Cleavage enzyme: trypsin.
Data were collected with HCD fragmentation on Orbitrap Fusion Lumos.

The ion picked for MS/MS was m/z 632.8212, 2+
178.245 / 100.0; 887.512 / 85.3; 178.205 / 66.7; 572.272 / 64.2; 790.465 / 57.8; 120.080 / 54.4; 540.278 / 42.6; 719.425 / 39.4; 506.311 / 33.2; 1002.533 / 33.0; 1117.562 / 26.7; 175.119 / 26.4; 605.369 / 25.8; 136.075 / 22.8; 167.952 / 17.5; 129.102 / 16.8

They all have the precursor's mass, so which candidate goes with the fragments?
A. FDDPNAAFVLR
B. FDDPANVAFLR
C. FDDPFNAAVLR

It's B: FDDPANVAFLR.

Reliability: 99%
Annotation: 175.12 y1, 506.31 y4, 605.37 y5, 719.43 y6, 790.47 y7, 887.51 y8, 1002.53 y9, 1117.56 y10, 120.08 F immonium